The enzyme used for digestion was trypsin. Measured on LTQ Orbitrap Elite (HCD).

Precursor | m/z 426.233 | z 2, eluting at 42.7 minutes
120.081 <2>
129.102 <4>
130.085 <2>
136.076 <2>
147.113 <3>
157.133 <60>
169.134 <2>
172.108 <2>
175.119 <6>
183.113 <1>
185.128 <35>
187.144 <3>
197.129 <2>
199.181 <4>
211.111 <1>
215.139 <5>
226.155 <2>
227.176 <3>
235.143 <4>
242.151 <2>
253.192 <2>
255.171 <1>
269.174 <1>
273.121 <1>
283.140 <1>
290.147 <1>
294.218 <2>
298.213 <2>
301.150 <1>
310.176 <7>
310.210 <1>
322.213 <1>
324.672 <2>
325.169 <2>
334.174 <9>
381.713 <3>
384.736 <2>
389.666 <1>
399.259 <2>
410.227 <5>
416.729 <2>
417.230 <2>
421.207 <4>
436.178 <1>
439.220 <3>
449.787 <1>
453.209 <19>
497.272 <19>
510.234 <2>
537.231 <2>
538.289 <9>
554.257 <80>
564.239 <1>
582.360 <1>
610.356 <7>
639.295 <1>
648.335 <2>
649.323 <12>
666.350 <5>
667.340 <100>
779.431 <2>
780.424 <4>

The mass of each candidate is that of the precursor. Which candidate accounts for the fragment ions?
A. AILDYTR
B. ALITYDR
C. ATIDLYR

Chosen: B (ALITYDR).

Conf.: 99%
Peak assignments:
175.119 → y1
290.147 → y2
453.209 → y3
554.257 → y4
667.340 → y5
334.174 → y5 2+
780.424 → y6
185.128 → b2
298.213 → b3
399.259 → b4
273.121 → y2-NH3
436.178 → y3-NH3
537.231 → y4-NH3
325.169 → y5-H2O 2+
381.713 → y6-H2O 2+
157.133 → a2
417.230 → p-H2O 2+
187.144 → int IT-CO
197.129 → int IT-H2O
199.181 → int LI-CO
215.139 → int IT
227.176 → int LI
136.076 → immonium Y
Probable co-eluting peptide: DGKPVLQVEYK, charge 3, m/z 425.90; its peaks: y1 147.113, b3 301.150, y2 310.176, y3 439.220, b5 497.272, y4 538.289, b6 610.356, y5 666.350, y6 779.431